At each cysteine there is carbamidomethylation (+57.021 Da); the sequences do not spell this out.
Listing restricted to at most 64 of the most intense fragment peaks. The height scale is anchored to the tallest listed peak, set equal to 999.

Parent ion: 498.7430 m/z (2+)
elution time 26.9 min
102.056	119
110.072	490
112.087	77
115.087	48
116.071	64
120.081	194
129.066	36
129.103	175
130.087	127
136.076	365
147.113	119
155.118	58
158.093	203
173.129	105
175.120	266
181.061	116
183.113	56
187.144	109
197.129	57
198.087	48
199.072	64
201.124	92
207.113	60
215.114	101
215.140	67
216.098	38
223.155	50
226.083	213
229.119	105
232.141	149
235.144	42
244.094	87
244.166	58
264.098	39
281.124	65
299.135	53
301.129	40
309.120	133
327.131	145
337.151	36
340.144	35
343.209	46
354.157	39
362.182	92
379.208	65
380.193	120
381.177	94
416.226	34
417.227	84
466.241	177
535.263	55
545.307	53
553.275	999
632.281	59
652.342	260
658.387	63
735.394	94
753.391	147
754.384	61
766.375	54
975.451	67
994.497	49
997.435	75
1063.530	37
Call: ENTVSSFGR - 99%
Calculated monoisotopic mass: 995.4672 Da; Share of listed intensity explained: 50%; Backbone bonds with an ion: 7 of 8; Protein match: Methyl-accepting transducer domain-containing protein (HMPREF9195_01856, A0AA87NRM8); Protein positions: 727-735; Precursor neutral mass: 995.471 Da; Order not shown by the fragments: E1-N2
Interpreted peaks: 102.056 (a1) | 112.087 (imm. R-NH3) | 120.081 (imm. F) | 158.093 (y1-NH3) | 173.129 (int TV-CO) | 175.120 (y1) | 183.113 (int TV-H2O) | 201.124 (int TV) | 215.114 (y2-NH3) | 216.098 (a2) | 226.083 (b2-H2O) | 232.141 (y2) | 244.094 (b2) | 327.131 (b3-H2O) | 362.182 (y3-NH3) | 379.208 (y3) | 466.241 (y4) | 535.263 (y5-H2O) | 553.275 (y5) | 652.342 (y6) | 753.391 (y7)

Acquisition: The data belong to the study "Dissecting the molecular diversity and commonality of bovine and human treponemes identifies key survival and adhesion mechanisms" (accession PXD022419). Digestion of the proteins employed trypsin. Run on Q Exactive.